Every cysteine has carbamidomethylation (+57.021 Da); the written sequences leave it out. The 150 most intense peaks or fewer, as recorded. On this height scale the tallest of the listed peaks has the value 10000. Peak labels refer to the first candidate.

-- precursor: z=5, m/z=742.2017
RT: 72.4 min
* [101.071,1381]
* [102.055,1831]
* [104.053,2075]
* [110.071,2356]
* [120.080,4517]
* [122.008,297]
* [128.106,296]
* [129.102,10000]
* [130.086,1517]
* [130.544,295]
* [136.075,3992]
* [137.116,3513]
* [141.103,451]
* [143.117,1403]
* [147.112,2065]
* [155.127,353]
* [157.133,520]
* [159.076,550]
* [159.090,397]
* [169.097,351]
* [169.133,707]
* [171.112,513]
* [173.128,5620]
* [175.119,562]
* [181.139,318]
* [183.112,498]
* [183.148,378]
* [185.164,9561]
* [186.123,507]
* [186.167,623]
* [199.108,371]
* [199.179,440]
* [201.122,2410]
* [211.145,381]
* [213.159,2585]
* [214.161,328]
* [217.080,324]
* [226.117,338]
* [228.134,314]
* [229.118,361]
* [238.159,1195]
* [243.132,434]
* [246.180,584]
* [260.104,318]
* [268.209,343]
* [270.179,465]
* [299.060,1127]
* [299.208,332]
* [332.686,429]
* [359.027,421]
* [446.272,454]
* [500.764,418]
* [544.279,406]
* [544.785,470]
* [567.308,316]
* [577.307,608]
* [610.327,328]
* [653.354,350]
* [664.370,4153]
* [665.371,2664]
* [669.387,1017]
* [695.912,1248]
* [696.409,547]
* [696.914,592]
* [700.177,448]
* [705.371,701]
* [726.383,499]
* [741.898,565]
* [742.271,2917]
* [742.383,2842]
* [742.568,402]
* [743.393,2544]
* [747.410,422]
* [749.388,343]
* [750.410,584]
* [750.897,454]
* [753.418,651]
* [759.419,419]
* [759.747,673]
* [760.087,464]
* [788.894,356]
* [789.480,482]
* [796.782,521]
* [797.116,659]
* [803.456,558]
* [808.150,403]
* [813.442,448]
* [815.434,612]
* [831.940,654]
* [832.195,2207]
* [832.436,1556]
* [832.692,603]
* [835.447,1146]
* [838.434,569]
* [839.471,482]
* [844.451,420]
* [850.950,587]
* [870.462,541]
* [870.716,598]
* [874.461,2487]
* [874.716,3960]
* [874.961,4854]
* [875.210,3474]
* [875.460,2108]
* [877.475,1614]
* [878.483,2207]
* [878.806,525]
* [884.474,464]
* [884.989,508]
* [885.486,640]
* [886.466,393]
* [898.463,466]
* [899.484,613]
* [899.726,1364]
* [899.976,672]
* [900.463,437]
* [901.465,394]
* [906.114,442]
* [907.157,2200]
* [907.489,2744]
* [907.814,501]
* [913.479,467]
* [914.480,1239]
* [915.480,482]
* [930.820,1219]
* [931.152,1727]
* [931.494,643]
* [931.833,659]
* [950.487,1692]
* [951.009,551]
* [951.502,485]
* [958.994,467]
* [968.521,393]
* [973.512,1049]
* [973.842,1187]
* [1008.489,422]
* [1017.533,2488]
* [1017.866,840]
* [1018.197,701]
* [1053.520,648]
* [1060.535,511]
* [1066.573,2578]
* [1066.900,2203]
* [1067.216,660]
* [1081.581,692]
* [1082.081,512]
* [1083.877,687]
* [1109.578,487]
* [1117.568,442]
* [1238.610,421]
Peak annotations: 147.112 = y1 +K | 246.180 = y2 +V | 695.912 = y12^2 | 753.418 = y13^2 +D | 884.474 = y15^2 +YV | 1017.533 = y17^2 +EH | 1081.581 = y18^2 +K | 796.782 = y20^3 +LL | 907.157 = y23^3 +SED | 930.820 = y24^3 +A | 973.512 = y25^3 +Q | 213.159 = b2 +LV | 270.179 = b3 +G | 129.102 = y1-18 | 130.086 = y1-17 | 185.164 = a2 | 299.208 = internal GLK | 446.272 = internal GLKF | 101.071 = Imm-Q | 102.055 = Imm-E | 104.053 = Imm-M | 110.071 = Imm-H | 120.080 = Imm-F | 136.075 = Imm-Y | 186.167 = a2 M+1 | 214.161 = b2 M+1 | 696.409 = y12^2 M+1 | 696.914 = y12^2 M+2 | 797.116 = y20^3 M+1 | 907.489 = y23^3 M+1 | 931.152 = y24^3 M+1 | 931.494 = y24^3 M+2 | 931.833 = y24^3 M+3 | 973.842 = y25^3 M+1 | 1082.081 = y18^2 M+1
Proposed sequence: LVGLKFMQASEDLLKEHYVDLKDRPFFAGLVK 0.90
Molecular formula: C173H272N42O46S
Calculated monoisotopic mass: 3705.9957 Da
Precursor error: -6.3 ppm
Share of listed intensity explained: 37%
Bonds covered: 13 of 31
Stretches of unproven order: L1-V2, L4-M7, S10-D12, E16-H17, Y18-V19, L21-L30

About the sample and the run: Biological source: Homo sapiens. Conditions of this sample: material: cell lysate; method: SILAC, Q Exactive; silac pair: MCF-10A vs MCF-7. The digest was prepared with trypsin. Fragmentation method: HCD.